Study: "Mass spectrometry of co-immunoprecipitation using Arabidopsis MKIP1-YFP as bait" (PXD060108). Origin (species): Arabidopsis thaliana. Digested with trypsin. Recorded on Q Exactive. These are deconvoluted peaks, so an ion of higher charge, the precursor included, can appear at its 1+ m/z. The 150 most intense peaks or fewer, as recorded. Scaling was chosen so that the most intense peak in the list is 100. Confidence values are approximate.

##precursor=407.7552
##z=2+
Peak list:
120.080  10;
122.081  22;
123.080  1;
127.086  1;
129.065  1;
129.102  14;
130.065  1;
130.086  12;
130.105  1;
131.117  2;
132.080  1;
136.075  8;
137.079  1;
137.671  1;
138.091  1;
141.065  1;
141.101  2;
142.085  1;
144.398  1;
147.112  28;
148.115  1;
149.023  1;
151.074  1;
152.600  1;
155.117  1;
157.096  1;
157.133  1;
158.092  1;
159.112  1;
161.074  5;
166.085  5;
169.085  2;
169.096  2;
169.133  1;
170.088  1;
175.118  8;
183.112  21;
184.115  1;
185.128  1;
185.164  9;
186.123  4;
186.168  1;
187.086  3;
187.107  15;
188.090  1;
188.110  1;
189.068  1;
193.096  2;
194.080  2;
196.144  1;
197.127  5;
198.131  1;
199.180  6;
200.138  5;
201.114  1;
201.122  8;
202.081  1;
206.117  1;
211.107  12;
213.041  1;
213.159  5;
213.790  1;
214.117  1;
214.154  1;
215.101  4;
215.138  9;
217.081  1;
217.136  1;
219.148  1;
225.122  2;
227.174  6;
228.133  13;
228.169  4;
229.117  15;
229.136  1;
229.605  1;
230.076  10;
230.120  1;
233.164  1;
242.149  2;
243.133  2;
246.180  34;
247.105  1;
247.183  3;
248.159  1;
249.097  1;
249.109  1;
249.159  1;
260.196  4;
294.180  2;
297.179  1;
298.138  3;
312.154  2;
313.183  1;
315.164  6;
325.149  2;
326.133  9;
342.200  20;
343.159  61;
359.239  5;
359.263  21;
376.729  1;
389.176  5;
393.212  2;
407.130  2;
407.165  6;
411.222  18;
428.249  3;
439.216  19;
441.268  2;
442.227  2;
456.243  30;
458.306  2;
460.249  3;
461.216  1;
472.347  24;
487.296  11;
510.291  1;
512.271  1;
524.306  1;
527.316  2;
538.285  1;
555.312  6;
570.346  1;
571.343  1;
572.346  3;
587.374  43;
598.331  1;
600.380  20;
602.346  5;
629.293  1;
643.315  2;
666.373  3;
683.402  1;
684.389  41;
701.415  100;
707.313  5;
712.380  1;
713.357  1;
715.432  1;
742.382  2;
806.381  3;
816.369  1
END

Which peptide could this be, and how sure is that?
* LNDLLVK, probability 0.90

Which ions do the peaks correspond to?
147.112 y1+, 246.180 y2+, 359.263 y3+, 472.347 y4+, 587.374 y5+, 701.415 y6+, 228.133 b2+, 343.159 b3+, 456.243 b4+, 129.102 y1-H2O+, 130.086 y1-NH3+, 228.169 y2-H2O+, 570.346 y5-NH3+, 683.402 y6-H2O+, 684.389 y6-NH3+, 211.107 b2-NH3+, 325.149 b3-H2O+, 326.133 b3-NH3+, 439.216 b4-NH3+, 200.138 a2+, 315.164 a3+, 428.249 a4+, 185.164 LV-CO internal, 199.180 LL-CO internal, 201.122 DL-CO internal, 202.081 ND-CO internal, 213.159 LV internal, 227.174 LL internal, 229.117 DL internal, 230.076 ND internal, 342.200 DLL internal, 441.268 DLLV internal, 130.105 y1-H2O+ 13C, 148.115 y1+ 13C, 186.168 LV-CO internal 13C, 229.136 b2+ 13C, 247.183 y2+ 13C

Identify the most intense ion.
The peak at m/z 701.415 is the ion y6+, which here means the last 6 residues (NDLLVK), charge 1+.